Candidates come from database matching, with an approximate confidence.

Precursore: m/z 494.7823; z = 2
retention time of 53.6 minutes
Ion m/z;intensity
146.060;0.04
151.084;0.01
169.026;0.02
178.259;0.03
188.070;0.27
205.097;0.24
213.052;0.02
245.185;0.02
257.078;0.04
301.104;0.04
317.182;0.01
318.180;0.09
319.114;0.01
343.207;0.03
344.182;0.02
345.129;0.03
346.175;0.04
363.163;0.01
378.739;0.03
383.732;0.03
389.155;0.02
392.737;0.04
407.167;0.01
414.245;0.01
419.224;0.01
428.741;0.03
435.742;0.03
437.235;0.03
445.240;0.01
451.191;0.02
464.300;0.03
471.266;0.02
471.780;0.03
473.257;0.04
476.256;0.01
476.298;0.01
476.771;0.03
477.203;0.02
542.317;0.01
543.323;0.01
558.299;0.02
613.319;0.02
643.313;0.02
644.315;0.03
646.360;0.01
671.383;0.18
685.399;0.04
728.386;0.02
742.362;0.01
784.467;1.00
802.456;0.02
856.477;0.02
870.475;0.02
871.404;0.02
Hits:
  VSRAGSLLW: very high
Mods: none; Molecular formula: C45H73N13O12; Calculated mass: 987.5502 Da; Backbone bonds with an ion: 7 of 8; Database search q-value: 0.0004; Protein match: SUN domain-containing protein 2 (SUN2, Q9UH99); Protein positions: 159-167; Taxon: Homo sapiens; Residues the ladder does not order: V1-S2
Assignments: 784.47 b8, 205.10 y1, 671.38 b7, 318.18 y2, 392.74 b8(2+), 383.73 b8-H2O(2+), 343.21 b3, 471.27 b5, 558.30 b6, 802.46 y7, 646.36 y6, 414.25 b4

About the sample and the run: Species of origin: Homo sapiens. Conditions of this sample: material: brain tumor tissue; clinical group: medulloblastoma; extract: HLA class I immunoprecipitation (W6/32). No protease was added before measurement. Recorded with CID fragmentation (instrument: Orbitrap Fusion Lumos).